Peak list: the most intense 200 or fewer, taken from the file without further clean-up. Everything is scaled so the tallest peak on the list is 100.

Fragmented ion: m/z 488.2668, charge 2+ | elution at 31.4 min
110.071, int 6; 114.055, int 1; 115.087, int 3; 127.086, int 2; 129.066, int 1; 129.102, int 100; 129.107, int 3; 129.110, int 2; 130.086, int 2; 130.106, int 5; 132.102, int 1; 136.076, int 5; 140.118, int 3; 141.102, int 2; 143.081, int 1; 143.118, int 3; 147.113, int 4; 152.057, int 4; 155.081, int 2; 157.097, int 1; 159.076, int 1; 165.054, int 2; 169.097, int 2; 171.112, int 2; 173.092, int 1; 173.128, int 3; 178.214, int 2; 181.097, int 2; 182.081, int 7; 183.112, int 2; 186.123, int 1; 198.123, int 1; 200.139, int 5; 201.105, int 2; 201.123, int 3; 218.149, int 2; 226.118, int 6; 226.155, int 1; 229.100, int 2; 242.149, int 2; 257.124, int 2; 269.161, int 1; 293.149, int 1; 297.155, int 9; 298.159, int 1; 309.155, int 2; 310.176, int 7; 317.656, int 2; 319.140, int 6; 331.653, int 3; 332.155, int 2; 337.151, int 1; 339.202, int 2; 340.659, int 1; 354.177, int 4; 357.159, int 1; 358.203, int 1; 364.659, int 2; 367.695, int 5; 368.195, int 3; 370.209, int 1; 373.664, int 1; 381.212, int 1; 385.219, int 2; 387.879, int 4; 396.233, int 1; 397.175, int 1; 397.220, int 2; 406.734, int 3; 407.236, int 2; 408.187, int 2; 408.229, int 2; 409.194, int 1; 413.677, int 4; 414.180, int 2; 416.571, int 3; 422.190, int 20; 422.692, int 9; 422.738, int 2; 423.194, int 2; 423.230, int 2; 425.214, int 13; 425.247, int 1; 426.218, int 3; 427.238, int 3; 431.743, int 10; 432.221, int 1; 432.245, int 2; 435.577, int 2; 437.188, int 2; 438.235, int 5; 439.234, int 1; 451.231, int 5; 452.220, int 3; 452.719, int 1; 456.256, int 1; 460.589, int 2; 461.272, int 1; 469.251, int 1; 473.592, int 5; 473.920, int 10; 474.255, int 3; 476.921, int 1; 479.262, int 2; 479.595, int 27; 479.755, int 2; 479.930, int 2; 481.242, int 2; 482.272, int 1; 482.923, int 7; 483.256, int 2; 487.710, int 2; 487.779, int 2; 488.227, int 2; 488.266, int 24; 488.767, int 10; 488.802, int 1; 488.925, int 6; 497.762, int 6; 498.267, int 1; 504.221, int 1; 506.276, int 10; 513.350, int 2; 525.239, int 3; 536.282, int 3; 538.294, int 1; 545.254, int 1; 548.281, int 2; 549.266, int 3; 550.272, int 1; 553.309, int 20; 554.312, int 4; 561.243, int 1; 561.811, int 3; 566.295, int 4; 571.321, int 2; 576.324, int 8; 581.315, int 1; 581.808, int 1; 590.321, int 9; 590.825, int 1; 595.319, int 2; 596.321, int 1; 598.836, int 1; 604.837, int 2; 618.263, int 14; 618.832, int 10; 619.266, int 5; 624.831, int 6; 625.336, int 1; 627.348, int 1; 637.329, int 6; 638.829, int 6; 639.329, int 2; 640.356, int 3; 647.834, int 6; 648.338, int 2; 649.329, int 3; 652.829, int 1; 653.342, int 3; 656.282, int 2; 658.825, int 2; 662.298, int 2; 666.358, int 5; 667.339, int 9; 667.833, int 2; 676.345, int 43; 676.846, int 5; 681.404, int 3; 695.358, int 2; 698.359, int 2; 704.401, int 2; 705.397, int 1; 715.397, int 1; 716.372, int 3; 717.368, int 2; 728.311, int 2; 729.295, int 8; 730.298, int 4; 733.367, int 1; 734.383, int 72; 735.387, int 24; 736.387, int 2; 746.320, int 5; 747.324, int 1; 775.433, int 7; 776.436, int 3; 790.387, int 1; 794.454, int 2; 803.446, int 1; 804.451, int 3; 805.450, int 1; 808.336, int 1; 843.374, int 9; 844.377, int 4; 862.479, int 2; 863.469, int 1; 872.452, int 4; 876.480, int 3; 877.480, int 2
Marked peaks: 182.081 (y1), 310.176 (y2), 381.212 (y3), 438.235 (y4), 566.295 (y5), 637.329 (y6), 734.383 (y7), 367.695 (y7 2+), 862.479 (y8), 431.743 (y8 2+), 114.055 (b1), 242.149 (b2), 339.202 (b3), 538.294 (b5), 595.319 (b6), 666.358 (b7), 794.454 (b8), 293.149 (y2-NH3), 549.266 (y5-NH3), 423.230 (y8-NH3 2+), 649.329 (b7-NH3), 479.262 (precursor-H2O 2+), 479.755 (precursor-NH3 2+), 488.266 (precursor 2+), 257.124 (internal AQG), 297.155 (internal PAQ), 354.177 (internal PAQG), 385.219 (internal QGAK), 425.214 (internal PAQGA), 553.309 (internal PAQGAK), 136.076 (Imm-Y), 298.159 (internal PAQ isotope), 368.195 (y7 2+ isotope), 426.218 (internal PAQGA isotope), 432.245 (y8 2+ isotope), 439.234 (y4 isotope), 488.767 (precursor 2+ isotope), 550.272 (y5-NH3 isotope), 554.312 (internal PAQGAK isotope), 735.387 (y7 isotope), 736.387 (y7 2nd isotope)
Peptide: (+42.01)-AKPAQGAKY 99%
Chemical formula: C44H70N12O13 | Precursor error: +0.5 ppm | Intensity explained: 30% | Bond coverage: 8 of 8 | Organism: Homo sapiens | Precursor neutral mass: 974.519 Da | Stretches of unproven order: none
Another precursor seems to contribute: MPQGGGQHY/2 at m/z 487.71, with 229.100 (b2), 319.140 (y2), 357.159 (b3), 414.180 (b4), 504.221 (y4), 561.243 (y5), 618.263 (y6), 656.282 (b7), 746.320 (y7), 843.374 (y8)

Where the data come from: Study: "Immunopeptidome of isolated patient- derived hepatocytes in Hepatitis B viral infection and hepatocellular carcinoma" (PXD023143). Organism of origin: Homo sapiens. The samples were not digested with a protease. Mass spectrometer: Orbitrap Fusion Lumos. Fragmentation method: HCD.